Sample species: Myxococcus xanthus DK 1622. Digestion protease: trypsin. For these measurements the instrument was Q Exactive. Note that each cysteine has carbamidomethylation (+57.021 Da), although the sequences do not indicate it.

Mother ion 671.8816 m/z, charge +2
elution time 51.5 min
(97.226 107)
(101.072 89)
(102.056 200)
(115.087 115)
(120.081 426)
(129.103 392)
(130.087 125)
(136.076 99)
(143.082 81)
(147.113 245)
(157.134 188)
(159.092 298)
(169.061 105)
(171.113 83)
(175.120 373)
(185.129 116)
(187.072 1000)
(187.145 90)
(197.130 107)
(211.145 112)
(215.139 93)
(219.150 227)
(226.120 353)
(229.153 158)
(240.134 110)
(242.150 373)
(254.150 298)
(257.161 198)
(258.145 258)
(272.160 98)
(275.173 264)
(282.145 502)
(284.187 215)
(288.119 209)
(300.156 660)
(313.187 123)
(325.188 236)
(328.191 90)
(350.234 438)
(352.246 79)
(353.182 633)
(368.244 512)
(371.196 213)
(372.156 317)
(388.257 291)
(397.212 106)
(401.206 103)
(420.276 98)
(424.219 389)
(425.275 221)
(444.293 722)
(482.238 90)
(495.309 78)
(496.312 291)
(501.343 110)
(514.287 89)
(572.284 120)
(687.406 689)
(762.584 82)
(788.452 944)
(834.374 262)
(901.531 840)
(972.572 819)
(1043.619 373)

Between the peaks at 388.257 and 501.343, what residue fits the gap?
Gap 113.086: leucine or isoleucine (L/I), residue mass 113.084.

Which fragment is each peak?
147.113 [y1+ +K], 275.173 [y2+ +Q], 388.257 [y3+ +L], 501.343 [y4+ +L], 687.406 [y6+ +GE], 788.452 [y7+ +T], 901.531 [y8+ +L], 972.572 [y9+ +A], 1043.619 [y10+ +A], 187.072 [b2+ +EG], 300.156 [b3+ +L], 371.196 [b4+ +A], 129.103 [y1-H2O+], 130.087 [y1-NH3+], 257.161 [y2-H2O+], 258.145 [y2-NH3+], 169.061 [b2-H2O+], 282.145 [b3-H2O+], 353.182 [b4-H2O+], 424.219 [b5-H2O+], 102.056 [a1+], 272.160 [a3+], 115.087 [internal-AA-CO], 143.082 [internal-AA], 157.134 [internal-LA-CO], 171.113 [internal-GL], 185.129 [internal-LA], 187.145 [internal-LT-CO], 197.130 [internal-LT-H2O], 215.139 [internal-LT], 242.150 [internal-LQ], 288.119 [internal-TGE], 313.187 [internal-GLAA], 401.206 [internal-LTGE], 101.072 [imm Q]

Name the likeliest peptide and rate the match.
#1 EGLAALTGELLQK, probability 99%

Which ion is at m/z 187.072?
Peak at m/z 187.072, assigned b2+: the first 2 residues (EG), charge 1+.

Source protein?
Peptidase, M16 (Pitrilysin) family (MXAN_0792, Q1DE68), residues 87 to 99.

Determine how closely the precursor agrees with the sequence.
The calculated m/z comes out at 671.8825, for an error of -1.3 ppm.

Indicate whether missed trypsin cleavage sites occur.
It has none.